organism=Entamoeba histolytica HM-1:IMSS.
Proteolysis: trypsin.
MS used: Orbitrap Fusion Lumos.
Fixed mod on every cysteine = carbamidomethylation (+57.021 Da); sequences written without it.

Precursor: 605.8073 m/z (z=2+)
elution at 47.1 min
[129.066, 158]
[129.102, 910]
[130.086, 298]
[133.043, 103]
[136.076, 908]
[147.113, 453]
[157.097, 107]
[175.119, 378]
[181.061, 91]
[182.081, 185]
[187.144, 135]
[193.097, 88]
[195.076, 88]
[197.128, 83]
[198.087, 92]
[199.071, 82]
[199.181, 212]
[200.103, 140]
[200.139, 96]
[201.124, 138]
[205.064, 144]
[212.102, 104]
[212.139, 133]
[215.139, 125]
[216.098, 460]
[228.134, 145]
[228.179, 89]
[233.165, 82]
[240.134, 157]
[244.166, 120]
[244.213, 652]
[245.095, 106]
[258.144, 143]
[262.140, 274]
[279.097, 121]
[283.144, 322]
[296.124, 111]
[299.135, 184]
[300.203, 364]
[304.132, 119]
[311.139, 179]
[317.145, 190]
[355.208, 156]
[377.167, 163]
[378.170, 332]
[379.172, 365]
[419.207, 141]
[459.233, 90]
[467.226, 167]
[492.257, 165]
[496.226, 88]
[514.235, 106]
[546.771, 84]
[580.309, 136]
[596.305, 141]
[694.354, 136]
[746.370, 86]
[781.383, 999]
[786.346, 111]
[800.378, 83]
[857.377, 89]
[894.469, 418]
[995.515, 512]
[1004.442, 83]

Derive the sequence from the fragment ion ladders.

Taking the precursor at m/z 605.8073 with its charge of 2+, we get a neutral mass of 1209.600 Da.

From a start of water plus a proton (19.018), the y ions read from the C-terminal end:
y1 175.119: +156.101 = R
y3 467.226: +292.107 = perhaps E + Y (order unknown)
y4 580.309: +113.083 = L/I
y5 694.354: +114.045 = N
y6 781.383: +87.029 = S
y7 894.469: +113.086 = L/I
y8 995.515: +101.046 = T
From the final y ion to the whole peptide (MH+): 215.09 = perhaps N + T, or Q + S (order unknown)

Stepping through the b ions from the N-terminus, beginning from a proton (1.007):
b2 216.098: +215.091 = perhaps N + T, or Q + S (order unknown)
b3 317.145: +101.047 = T

That gives (215.091 Da)TLSNL(292.107 Da)R; these steps do not settle the rest. I and L are not distinguished.

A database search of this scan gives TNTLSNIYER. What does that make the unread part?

215.091: TN, 215.091 by calculation
292.107: YE, 292.106 by calculation
Its calculated mass is 1209.599 Da, and the precursor gives 1209.600.

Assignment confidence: 99%
Annotation:
y6	781.38
imm(Y)	136.08
y8	995.52
b2	216.10
y7	894.47
y1	175.12
b3	317.15
b3-18	299.14
y3	467.23
y5	694.35
y4	580.31
b2-18	198.09
y9-17(2+)	546.77
b2-17	199.07